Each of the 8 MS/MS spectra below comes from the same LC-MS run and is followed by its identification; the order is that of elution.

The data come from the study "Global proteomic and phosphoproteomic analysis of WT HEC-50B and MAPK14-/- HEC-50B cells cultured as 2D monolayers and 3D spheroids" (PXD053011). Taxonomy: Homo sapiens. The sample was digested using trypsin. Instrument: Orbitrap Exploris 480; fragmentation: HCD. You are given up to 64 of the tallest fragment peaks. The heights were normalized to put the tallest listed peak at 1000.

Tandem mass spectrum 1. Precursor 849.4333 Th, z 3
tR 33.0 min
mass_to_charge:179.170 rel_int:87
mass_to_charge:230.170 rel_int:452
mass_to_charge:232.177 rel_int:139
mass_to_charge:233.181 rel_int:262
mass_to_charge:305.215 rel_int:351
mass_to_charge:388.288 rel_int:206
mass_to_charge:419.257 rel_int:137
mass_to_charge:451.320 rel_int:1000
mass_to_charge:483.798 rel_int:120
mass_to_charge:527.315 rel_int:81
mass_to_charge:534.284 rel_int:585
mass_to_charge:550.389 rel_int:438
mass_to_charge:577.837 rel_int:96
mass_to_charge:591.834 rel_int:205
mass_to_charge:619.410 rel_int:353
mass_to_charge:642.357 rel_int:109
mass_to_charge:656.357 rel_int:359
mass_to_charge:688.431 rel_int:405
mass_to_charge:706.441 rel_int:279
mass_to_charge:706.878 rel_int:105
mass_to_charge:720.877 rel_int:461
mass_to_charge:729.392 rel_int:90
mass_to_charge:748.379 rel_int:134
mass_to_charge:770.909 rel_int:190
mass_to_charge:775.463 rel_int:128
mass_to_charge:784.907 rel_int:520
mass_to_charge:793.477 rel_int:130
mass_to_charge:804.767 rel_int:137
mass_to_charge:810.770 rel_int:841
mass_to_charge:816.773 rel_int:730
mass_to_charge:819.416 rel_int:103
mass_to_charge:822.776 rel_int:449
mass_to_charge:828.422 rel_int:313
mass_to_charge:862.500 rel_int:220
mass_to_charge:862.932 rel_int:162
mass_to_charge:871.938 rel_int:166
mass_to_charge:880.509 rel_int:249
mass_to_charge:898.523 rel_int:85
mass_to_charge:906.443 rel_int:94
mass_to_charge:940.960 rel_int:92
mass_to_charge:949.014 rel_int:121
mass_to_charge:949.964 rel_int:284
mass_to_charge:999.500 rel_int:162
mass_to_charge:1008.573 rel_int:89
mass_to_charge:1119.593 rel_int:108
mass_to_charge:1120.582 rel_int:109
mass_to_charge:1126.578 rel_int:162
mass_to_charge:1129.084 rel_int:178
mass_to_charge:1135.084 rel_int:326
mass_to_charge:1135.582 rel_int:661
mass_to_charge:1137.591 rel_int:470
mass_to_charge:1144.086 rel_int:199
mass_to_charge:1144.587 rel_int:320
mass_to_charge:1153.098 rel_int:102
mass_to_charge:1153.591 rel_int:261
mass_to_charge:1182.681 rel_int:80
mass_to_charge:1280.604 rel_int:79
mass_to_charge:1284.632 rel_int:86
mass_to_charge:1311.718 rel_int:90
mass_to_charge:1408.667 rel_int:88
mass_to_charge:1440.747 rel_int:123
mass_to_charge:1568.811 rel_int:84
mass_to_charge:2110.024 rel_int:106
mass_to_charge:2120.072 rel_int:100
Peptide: [+304.2071]-NDK[+304.2071]SEEEQSSSS[+79.9663]VK[+304.2071] [95%]
From protein: Heterogeneous nuclear ribonucleoproteins C1/C2 (HNRNPC, P07910) | Residues: 230-243
Fragment ions: y1 (451.32) | y2 (550.39) | b1 (419.26) | b2 (534.28) | b3++ (483.80) | b4++ (527.32) | b5++ (591.83) | b6++ (656.36) | b7 (1440.75) | b7++ (720.88) | b8 (1568.81) | b8++ (784.91) | b9++ (828.42) | b10++ (871.94) | y3-H3PO4 (619.41) | y4-H3PO4 (706.44) | y5-H3PO4 (793.48) | y6-H3PO4 (880.51) | y7-H3PO4 (1008.57) | y13-H2O (2110.02) | b9-H2O++ (819.42) | b10-H2O++ (862.93) | b11-H2O++ (906.44) | b12-H3PO4++ (949.96) | b13-H3PO4++ (999.50) | prec-H3PO4+++ (816.77) | tag ion (305.22)

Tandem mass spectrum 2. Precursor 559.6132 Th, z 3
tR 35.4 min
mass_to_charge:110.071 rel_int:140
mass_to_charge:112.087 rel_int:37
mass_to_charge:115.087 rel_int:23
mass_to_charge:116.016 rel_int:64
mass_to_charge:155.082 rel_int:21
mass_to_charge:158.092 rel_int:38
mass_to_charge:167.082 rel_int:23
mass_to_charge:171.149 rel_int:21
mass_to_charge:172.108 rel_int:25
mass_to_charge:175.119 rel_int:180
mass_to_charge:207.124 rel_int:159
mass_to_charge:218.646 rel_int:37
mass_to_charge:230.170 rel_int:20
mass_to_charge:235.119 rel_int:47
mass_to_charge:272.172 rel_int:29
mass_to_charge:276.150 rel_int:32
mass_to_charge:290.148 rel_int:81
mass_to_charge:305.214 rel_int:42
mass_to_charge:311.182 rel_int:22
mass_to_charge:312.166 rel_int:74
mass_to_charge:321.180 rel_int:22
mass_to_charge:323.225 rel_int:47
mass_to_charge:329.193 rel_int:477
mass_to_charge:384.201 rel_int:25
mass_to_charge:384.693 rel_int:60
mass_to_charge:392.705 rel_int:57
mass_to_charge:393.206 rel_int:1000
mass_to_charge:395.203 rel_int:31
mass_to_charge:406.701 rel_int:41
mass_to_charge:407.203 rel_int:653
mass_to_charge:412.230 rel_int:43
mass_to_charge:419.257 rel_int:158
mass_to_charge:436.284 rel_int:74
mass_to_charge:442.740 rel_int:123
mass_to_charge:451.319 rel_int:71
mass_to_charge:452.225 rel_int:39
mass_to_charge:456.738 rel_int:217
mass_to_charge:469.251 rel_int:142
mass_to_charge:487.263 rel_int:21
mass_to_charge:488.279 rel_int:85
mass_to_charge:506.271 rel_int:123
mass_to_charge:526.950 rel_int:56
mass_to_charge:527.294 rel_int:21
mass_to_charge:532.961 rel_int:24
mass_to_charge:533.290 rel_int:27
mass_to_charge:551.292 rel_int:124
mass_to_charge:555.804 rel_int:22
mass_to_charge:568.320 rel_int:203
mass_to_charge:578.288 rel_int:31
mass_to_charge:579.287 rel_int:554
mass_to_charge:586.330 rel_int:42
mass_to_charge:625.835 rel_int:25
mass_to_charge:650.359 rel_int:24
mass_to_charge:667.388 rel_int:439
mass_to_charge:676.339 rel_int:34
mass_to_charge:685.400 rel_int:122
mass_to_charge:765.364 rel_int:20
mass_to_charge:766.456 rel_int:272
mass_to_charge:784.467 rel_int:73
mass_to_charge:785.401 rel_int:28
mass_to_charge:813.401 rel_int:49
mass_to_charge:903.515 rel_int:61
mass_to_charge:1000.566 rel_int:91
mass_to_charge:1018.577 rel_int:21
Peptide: [+304.2071]-NC[+57.0215]PHVVVGT[+79.9663]PGR [99%]
From protein: ATP-dependent RNA helicase DDX39A (DDX39A, O00148) | Residues: 163-174
Fragment ions: y1 (175.12) | y3 (329.19) | y7 (765.36) | b1 (419.26) | b2 (579.29) | b3 (676.34) | b4 (813.40) | b4++ (407.20) | b5++ (456.74) | b6++ (506.27) | b7++ (555.80) | y1-NH3 (158.09) | y3-H2O (311.18) | y3-NH3 (312.17) | y4-H3PO4 (412.23) | y5-H3PO4 (469.25) | y6-H3PO4 (568.32) | y7-H3PO4 (667.39) | y8-H3PO4 (766.46) | y9-H3PO4 (903.52) | y10-H3PO4 (1000.57) | b9-H3PO4++ (625.84) | a2 (551.29) | a4 (785.40) | prec-H3PO4+++ (526.95) | internal PG (155.08) | internal PH-CO (207.12) | internal PH (235.12) | immonium H (110.07) | immonium R-NH3 (112.09) | tag ion (305.21)

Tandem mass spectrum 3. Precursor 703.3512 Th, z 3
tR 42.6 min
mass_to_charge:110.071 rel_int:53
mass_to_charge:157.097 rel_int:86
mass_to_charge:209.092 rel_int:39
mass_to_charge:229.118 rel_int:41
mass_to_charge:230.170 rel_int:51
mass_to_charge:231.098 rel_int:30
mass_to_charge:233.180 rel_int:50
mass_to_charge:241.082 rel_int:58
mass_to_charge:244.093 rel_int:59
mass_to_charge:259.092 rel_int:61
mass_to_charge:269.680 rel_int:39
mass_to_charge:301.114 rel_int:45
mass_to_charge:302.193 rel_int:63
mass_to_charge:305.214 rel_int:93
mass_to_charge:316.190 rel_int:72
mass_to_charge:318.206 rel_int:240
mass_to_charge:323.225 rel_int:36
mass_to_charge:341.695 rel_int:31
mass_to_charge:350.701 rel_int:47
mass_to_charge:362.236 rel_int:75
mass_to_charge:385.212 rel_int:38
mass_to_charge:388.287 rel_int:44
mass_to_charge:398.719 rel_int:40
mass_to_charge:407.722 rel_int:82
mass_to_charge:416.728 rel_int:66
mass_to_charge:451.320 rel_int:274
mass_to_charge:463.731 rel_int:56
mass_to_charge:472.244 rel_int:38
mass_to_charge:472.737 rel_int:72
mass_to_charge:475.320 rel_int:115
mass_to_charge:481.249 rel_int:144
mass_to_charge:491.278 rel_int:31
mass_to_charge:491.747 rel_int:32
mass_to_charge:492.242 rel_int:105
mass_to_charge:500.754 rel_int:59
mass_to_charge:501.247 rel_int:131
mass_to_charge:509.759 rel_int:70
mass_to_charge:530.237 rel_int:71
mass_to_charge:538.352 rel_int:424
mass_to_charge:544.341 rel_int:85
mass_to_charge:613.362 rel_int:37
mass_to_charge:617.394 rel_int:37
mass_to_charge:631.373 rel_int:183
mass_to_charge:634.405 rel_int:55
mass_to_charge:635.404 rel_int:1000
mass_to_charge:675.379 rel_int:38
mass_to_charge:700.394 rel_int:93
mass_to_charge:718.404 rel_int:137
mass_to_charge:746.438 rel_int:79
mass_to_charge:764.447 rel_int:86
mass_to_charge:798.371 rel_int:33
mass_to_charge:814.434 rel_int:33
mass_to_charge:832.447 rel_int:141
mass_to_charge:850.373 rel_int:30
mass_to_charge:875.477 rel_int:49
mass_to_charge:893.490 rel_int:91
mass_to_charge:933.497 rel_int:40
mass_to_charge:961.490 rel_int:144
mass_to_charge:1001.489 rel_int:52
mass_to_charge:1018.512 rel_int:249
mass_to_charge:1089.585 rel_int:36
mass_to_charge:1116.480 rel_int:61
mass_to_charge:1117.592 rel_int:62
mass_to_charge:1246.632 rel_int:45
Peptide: [+304.2071]-GIS[+79.9663]SSNEGVEEPSK[+304.2071] [85%]; alternatively [+304.2071]-GISS[+79.9663]SNEGVEEPSK[+304.2071] [10%]
From protein: CDKN2A-interacting protein (CDKN2AIP, Q9NXV6) | Residues: 129-142
Fragment ions for the leading candidate: y1 (451.32) | y2 (538.35) | y2++ (269.68) | y3 (635.40) | y3++ (318.21) | y4 (764.45) | y5 (893.49) | b1 (362.24) | b2 (475.32) | b8 (1116.48) | y3-H2O (617.39) | y4-H2O (746.44) | y5-H2O (875.48) | b3-H3PO4 (544.34) | b4-H3PO4 (631.37) | b5-H3PO4 (718.40) | b5-H2O (798.37) | b6-H3PO4 (832.45) | b7-H3PO4 (961.49) | b8-H3PO4 (1018.51) | b10-H3PO4 (1246.63) | internal GV (157.10) | internal VE (229.12) | internal EE-CO (231.10) | internal EE-H2O (241.08) | internal NE (244.09) | internal EE (259.09) | internal NEG (301.11) | tag ion (305.21)

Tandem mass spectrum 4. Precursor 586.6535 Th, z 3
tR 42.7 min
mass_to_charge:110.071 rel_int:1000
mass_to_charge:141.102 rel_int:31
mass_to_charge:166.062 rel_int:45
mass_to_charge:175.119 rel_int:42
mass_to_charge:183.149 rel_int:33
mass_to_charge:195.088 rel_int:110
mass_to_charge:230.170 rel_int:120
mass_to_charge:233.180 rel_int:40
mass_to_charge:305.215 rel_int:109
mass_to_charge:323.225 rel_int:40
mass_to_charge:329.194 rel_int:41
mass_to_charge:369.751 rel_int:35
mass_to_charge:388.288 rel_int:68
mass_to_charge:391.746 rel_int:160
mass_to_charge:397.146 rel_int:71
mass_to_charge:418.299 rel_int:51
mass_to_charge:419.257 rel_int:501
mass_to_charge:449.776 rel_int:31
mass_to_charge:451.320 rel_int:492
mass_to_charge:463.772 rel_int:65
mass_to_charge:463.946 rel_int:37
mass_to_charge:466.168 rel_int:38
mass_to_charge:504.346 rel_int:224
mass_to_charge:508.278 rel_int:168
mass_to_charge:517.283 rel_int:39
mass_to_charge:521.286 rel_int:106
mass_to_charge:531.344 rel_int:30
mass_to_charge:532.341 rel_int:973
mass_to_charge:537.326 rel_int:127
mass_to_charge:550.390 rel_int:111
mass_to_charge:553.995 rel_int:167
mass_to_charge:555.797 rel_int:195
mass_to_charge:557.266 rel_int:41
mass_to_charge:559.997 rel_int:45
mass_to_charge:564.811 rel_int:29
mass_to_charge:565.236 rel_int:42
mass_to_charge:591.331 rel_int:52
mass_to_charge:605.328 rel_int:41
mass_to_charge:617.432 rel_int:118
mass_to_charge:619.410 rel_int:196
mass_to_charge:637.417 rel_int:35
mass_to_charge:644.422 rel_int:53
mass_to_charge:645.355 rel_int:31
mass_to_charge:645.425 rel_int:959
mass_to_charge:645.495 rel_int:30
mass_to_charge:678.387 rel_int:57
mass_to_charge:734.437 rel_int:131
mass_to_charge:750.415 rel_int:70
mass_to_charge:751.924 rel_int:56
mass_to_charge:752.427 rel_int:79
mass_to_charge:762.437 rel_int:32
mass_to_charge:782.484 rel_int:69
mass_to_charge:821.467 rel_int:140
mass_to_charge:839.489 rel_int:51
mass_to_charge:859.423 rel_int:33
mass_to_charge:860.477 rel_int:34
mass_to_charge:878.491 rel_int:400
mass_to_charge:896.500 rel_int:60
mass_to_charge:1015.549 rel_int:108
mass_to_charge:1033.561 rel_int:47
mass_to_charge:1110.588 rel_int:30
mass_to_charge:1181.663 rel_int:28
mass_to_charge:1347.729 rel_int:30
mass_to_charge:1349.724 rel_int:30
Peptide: [+304.2071]-NIIHGSDS[+79.9663]VK[+304.2071] [98%]
Fragment ions: y1 (451.32) | y2 (550.39) | y7++ (557.27) | b1 (419.26) | b2 (532.34) | b3 (645.43) | b4 (782.48) | b4++ (391.75) | b6++ (463.77) | b7++ (521.29) | y3-H3PO4 (619.41) | y4-H3PO4 (734.44) | y5-H3PO4 (821.47) | y6-H3PO4 (878.49) | y7-H3PO4 (1015.55) | y7-H3PO4++ (508.28) | b8-H3PO4 (1110.59) | b8-H3PO4++ (555.80) | b9-H3PO4++ (605.33) | a2 (504.35) | a3 (617.43) | prec-H3PO4+++ (554.00) | internal HG (195.09) | internal HGSD (397.15) | immonium H (110.07) | tag ion (305.22)

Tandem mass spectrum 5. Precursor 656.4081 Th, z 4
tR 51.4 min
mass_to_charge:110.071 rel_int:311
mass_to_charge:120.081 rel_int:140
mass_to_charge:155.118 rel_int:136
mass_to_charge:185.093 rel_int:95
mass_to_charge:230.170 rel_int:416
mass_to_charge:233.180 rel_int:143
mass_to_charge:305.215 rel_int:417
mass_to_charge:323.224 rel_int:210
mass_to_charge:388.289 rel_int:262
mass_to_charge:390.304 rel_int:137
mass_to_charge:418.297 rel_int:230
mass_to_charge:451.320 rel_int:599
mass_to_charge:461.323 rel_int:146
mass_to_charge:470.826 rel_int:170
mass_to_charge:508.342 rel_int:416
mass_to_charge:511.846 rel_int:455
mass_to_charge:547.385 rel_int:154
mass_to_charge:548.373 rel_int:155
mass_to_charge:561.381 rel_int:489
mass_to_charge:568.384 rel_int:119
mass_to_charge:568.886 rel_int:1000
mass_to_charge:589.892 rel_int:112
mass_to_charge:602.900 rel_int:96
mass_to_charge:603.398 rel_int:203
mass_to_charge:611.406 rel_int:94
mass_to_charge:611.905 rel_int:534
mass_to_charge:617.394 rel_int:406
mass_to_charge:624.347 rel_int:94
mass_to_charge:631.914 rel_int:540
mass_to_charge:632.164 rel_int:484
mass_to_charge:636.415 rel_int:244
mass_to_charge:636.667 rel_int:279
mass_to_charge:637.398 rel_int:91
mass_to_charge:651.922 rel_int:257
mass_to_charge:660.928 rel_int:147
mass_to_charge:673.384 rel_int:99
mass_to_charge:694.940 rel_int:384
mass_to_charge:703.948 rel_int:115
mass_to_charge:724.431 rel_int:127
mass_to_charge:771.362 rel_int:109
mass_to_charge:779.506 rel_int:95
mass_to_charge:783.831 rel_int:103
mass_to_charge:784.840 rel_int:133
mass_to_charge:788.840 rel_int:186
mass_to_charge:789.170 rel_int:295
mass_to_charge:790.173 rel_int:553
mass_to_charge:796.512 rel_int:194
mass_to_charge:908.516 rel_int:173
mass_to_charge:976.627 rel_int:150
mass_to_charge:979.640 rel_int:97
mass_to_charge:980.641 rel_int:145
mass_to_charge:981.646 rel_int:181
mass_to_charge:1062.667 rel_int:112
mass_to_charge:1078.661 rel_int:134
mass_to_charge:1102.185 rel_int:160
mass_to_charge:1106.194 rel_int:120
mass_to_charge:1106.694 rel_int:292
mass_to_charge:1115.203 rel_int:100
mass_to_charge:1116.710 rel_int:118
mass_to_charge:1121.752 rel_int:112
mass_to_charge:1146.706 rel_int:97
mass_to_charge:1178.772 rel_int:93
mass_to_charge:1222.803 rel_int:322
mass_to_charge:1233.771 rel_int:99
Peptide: [+304.2071]-LK[+304.2071]ATVTPS[+79.9663]PVK[+304.2071]GK[+304.2071] [99%]
From protein: Nuclear ubiquitous casein and cyclin-dependent kinase substrate 1 (NUCKS1, Q9H1E3) | Residues: 174-186
Fragment ions: y1 (451.32) | y2 (508.34) | y3++ (470.83) | y5++ (568.89) | b1 (418.30) | b3++ (461.32) | b4++ (511.85) | b5 (1121.75) | b5++ (561.38) | b6 (1222.80) | b6++ (611.91) | b6-H2O++ (602.90) | b7-NH3++ (651.92) | b8-H3PO4++ (694.94) | a1 (390.30) | prec-H3PO4++++ (631.91) | tag ion (305.22) | prec-H3PO4++++ isotope (632.16)

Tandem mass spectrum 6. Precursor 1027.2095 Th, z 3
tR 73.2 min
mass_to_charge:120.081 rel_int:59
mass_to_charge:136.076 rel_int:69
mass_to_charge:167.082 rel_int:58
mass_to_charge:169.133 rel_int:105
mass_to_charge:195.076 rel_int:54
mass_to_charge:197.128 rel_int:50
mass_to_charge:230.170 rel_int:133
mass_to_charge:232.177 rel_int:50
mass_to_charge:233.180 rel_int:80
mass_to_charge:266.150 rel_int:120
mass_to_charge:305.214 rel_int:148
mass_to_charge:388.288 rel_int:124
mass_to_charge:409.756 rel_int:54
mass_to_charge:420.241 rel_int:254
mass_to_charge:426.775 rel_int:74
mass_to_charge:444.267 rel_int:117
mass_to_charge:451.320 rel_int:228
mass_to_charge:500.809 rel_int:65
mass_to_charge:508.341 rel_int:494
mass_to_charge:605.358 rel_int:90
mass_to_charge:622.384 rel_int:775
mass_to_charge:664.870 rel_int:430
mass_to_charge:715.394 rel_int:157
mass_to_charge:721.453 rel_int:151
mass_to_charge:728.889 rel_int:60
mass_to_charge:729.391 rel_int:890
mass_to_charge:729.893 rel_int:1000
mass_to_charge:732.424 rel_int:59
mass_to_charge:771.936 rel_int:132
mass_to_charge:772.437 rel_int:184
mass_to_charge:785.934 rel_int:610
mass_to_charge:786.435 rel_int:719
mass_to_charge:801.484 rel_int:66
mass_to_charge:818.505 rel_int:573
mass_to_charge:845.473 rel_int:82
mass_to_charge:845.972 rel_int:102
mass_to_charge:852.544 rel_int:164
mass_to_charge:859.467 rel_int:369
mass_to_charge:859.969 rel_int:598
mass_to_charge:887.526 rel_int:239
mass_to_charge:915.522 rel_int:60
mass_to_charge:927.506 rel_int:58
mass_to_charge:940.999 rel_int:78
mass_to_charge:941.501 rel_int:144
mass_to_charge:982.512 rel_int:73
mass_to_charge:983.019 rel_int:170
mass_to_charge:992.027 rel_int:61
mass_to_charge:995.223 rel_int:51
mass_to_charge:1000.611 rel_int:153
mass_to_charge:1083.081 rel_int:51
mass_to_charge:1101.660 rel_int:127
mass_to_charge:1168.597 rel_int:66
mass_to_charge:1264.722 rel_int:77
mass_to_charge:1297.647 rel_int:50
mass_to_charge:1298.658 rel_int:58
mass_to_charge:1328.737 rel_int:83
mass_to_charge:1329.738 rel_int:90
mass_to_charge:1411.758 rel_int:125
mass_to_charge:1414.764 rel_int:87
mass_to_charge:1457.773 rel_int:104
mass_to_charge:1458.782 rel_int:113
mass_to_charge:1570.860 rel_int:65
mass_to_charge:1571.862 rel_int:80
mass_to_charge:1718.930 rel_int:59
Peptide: [+304.2071]-DK[+304.2071]PTYDEIFYTLS[+79.9663]PVNGK[+304.2071] [99%]
From protein: EH domain-containing protein 1 (EHD1, Q9H4M9) | Residues: 444-461
Fragment ions: y1 (451.32) | y2 (508.34) | y3 (622.38) | y4 (721.45) | y5 (818.51) | y5++ (409.76) | b1 (420.24) | b2 (852.54) | b2++ (426.78) | b6 (1328.74) | b6++ (664.87) | b7 (1457.77) | b7++ (729.39) | b8 (1570.86) | b8++ (785.93) | b9++ (859.47) | b10++ (941.00) | y3-NH3 (605.36) | y5-NH3 (801.48) | y6-H3PO4 (887.53) | y6-H3PO4++ (444.27) | y7-H3PO4 (1000.61) | y7-H3PO4++ (500.81) | y8-H3PO4 (1101.66) | y9-H3PO4 (1264.72) | b11-H2O++ (982.51) | internal PV-CO (169.13) | internal PV (197.13) | immonium F (120.08) | immonium Y (136.08) | tag ion (305.21) | b7++ isotope (729.89) | b8++ isotope (786.44) | b9++ isotope (859.97) | b10++ isotope (941.50) | b11-H2O++ isotope (983.02) | b6 isotope (1329.74) | b7 isotope (1458.78) | b8 isotope (1571.86)

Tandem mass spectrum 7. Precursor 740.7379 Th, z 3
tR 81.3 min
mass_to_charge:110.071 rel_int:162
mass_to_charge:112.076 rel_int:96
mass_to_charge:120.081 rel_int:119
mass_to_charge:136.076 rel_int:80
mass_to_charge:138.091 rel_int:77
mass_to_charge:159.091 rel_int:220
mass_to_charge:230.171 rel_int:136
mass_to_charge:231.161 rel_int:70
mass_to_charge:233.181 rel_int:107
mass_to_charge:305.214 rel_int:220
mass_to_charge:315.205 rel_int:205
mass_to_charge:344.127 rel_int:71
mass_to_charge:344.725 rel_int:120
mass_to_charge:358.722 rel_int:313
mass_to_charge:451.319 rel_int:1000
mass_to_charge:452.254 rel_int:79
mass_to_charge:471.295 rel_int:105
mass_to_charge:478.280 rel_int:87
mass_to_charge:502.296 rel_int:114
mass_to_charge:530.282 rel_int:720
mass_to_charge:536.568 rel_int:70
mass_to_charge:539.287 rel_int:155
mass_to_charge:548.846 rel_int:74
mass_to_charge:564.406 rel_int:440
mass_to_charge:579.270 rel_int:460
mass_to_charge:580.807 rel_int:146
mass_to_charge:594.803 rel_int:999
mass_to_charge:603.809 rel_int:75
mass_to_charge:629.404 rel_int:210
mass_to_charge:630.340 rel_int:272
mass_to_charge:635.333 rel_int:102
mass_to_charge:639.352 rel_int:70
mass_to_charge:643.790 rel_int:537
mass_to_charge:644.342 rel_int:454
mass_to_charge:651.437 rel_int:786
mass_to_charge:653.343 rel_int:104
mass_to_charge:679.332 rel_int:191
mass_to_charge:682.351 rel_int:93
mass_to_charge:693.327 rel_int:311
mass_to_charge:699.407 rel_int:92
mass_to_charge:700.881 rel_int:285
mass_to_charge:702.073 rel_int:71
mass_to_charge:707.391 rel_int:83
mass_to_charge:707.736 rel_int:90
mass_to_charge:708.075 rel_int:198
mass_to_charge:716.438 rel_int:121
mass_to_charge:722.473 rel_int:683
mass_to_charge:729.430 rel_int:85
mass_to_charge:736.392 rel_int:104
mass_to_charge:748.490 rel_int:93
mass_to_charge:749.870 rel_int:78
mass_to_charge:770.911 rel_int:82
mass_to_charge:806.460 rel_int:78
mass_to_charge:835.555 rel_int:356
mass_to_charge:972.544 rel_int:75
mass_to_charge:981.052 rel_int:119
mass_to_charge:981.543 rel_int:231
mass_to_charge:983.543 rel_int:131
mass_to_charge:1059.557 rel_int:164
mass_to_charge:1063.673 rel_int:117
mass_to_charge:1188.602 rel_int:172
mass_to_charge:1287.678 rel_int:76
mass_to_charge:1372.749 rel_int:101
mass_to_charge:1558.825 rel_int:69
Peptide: [+304.2071]-RVS[+79.9663]SPMDEVLASLK[+304.2071] [85%]; alternatively [+304.2071]-RVSS[+79.9663]PMDEVLASLK[+304.2071] [10%]
From protein: Junction-mediating and -regulatory protein (JMY, Q8N9B5) | Residues: 886-899
Fragment ions for the leading candidate: y1 (451.32) | y2 (564.41) | y3 (651.44) | y4 (722.47) | y5 (835.56) | y7 (1063.67) | b1++ (231.16) | b7++ (579.27) | b8++ (643.79) | b9++ (693.33) | b10++ (749.87) | b3-H3PO4 (629.40) | b3-H3PO4++ (315.21) | b4-H3PO4 (716.44) | b4-H3PO4++ (358.72) | b7-H3PO4 (1059.56) | b7-H3PO4++ (530.28) | b8-H3PO4 (1188.60) | b8-H3PO4++ (594.80) | b9-H3PO4 (1287.68) | b9-H3PO4++ (644.34) | b10-H3PO4++ (700.88) | b11-H3PO4++ (736.39) | b12-H3PO4 (1558.83) | prec-H3PO4+++ (708.08) | internal PMD (344.13) | tag ion (305.21)

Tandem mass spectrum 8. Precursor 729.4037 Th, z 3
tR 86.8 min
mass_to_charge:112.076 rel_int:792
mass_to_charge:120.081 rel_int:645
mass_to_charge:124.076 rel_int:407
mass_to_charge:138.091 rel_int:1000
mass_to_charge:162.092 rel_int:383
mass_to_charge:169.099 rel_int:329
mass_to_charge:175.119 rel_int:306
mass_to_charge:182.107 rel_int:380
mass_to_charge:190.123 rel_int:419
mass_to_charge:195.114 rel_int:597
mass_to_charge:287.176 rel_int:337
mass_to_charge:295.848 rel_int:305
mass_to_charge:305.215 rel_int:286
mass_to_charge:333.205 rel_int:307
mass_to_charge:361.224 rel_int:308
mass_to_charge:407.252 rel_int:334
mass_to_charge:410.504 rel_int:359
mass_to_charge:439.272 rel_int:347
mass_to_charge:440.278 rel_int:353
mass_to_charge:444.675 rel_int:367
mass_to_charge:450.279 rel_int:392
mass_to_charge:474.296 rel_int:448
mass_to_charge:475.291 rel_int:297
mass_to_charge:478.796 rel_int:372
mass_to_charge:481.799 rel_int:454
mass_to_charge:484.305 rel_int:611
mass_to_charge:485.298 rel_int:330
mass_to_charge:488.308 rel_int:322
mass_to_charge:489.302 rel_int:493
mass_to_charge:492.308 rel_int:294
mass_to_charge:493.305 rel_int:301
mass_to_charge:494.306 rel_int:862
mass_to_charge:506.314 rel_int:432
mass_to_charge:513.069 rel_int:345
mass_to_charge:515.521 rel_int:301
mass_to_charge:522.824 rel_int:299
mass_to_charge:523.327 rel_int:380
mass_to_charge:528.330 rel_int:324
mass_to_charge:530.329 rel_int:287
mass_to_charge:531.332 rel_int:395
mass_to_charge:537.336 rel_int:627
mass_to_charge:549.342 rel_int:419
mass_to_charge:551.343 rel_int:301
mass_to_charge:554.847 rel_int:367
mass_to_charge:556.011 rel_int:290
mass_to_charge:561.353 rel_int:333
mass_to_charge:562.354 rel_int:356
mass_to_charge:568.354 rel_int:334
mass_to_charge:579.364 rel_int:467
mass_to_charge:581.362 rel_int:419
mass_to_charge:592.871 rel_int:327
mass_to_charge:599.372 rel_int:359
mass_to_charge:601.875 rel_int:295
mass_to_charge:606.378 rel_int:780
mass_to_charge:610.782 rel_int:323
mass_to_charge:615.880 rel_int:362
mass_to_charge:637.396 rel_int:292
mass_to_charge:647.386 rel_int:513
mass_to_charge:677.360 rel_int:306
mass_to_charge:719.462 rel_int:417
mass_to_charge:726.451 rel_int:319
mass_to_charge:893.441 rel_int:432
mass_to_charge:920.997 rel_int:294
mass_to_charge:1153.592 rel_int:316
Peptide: [+304.2071]-STLINSLFLTDLYPER [90%]
From protein: Septin-2 (SEPTIN2, Q15019) | Residues: 51-66
Fragment ions: y1 (175.12) | y5 (677.36) | y7 (893.44) | y9 (1153.59) | b3 (606.38) | b4 (719.46) | b2-H2O (475.29) | immonium F (120.08) | tag ion (305.22)